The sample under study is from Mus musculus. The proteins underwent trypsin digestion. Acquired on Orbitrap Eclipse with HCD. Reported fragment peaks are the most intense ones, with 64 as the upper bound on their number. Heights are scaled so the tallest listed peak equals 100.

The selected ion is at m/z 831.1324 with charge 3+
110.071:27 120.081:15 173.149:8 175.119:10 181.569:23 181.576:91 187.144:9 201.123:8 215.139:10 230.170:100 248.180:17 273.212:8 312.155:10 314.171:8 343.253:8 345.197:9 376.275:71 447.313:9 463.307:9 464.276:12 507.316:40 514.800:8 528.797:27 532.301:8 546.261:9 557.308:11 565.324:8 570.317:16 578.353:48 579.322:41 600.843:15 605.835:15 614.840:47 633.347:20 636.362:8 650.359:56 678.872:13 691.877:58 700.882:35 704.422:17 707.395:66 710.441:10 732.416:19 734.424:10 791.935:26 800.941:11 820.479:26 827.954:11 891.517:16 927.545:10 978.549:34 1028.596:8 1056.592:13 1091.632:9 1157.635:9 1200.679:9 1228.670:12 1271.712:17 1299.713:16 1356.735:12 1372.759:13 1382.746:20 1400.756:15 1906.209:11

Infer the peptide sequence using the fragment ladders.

The neutral mass of the precursor (m/z 831.1324, 3+) is 2490.375 Da.

Take water plus a proton (19.018) as the start and read the y series from the C-terminus:
y1 376.275: +357.257 = K(+229.16)
y2 507.316: +131.041 = M
y3 578.353: +71.037 = A
y4 707.395: +129.042 = E
y5 820.479: +113.084 = L/I
y6 891.517: +71.038 = A
y7 978.549: +87.032 = S
y8 1091.632: +113.083 = L/I
Step from the last y ion to MH+: 1399.75 = a gap (residues unknown)

b series from the N-terminal end, starting value H+ (1.007):
b1 345.197: +344.190 = D with the terminal +229.16
b ion 927.545: +582.348 = a gap (residues unknown)
b ion 1056.592: +129.047 = E
b ion 1157.635: +101.043 = T
b ion 1228.670: +71.035 = A
b ion 1299.713: +71.043 = A
b ion 1400.756: +101.043 = T

Partial sequence: (+229.16)-D[582.348 Da]ETAATLSALEAMK(+229.16). Mass does not tell L from I, so L stands for either.

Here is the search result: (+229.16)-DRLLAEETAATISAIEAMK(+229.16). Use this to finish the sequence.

582.348 = RLLAE (calculated 582.349)
The peptide's calculated mass is 2490.377 Da.

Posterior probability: 99%
Fragment annotation: cleaved tag 230.170; y1 376.275; y4 707.395; b11-H2O 2+ 691.877; b10 2+ 650.359; y3 578.353; b9 2+ 614.840; b8 2+ 579.322; y2 507.316; b11 2+ 700.882; y7 978.549; b7 2+ 528.797; y5 820.479; b13-H2O 2+ 791.935; b11-H2O 1382.746; a10 1271.712; y6 891.517; b10 1299.713; b8-H2O 2+ 570.317; b11 1400.756; b9-H2O 2+ 605.835; b7 1056.592; a11 1372.759; b9 1228.670; b6 2+ 464.276; b13 2+ 800.941; internal TI 215.139; b4-NH3 710.441; b6 927.545; internal TI-CO 187.144; b1 345.197; b8 1157.635; y8 1091.632; a9 1200.679; internal LAE 314.171; a7 1028.596; internal IS 201.123